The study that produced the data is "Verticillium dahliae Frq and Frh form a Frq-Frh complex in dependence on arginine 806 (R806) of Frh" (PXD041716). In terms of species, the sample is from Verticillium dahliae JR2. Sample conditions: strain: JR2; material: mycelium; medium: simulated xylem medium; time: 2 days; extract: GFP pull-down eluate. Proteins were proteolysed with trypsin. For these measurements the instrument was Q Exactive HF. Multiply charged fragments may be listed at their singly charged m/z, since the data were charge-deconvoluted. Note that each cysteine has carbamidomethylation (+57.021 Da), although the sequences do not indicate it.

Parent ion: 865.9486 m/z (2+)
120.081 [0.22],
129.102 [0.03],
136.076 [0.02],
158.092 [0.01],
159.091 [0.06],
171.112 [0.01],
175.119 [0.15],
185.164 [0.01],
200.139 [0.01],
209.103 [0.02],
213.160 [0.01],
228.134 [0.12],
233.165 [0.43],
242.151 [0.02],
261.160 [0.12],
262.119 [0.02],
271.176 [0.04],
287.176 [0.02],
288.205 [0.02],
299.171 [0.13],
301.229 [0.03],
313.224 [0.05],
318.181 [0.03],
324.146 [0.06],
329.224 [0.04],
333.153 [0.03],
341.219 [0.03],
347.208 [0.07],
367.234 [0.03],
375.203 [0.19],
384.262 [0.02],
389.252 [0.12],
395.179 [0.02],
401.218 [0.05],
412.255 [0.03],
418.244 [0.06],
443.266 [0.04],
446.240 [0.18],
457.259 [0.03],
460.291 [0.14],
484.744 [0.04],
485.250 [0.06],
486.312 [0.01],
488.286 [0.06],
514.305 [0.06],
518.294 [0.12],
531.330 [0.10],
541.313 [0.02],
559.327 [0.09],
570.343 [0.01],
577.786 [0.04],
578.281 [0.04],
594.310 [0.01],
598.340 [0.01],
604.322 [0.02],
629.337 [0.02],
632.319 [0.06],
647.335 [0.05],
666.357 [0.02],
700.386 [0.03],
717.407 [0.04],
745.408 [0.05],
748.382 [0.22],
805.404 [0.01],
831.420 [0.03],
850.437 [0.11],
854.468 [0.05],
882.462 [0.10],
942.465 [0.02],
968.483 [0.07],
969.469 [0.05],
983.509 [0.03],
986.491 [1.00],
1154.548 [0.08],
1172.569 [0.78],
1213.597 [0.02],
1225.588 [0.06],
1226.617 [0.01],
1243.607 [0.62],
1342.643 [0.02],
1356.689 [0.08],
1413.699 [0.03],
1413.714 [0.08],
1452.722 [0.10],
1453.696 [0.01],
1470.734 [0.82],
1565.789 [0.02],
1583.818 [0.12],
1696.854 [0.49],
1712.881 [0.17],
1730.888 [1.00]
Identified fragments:
120.081  immonium F
158.092  y_1-NH3
159.091  immonium W
171.112  int IG
175.119  y_1
228.134  int IGG
233.165  a_2
242.151  int GLA
261.160  b_2
271.176  y_2-NH3
288.205  y_2
299.171  int GGLA
318.181  b_3
324.146  int WH
341.219  int IGGL
347.208  a_4
375.203  b_4
389.252  y_3
460.291  a_5
484.744  y_8-H2O^2
488.286  b_5
518.294  y_4
531.330  a_6
541.313  b_6-H2O
559.327  b_6
577.786  y_9-H2O^2
578.281  y_9-NH3^2
647.335  y_5
717.407  a_7
745.408  b_7
748.382  y_6
831.420  y_7-H2O
854.468  a_8
882.462  b_8
968.483  y_8-H2O
969.469  y_8-NH3
983.509  b_9
986.491  y_8
1172.569  y_9
1213.597  b_11
1225.588  y_10-H2O
1243.607  y_10
1342.643  b_12
1356.689  y_11
1413.714  y_12
1452.722  y_13-H2O
1453.696  y_13-NH3
1470.734  y_13
1583.818  y_14
1730.888  prec
Match: FIGGLAWHTTEETLR - 99%
Mods: none
Formula: C79H119N21O23
Calculated mass: 1729.8788 Da
Mass error: +2.2 ppm
Matched intensity: 80%
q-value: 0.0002
From protein: RRM domain-containing protein (BJF96_g7814, A0A2J8BVR1)
Location: 5-19
Residues whose order the peaks leave open: none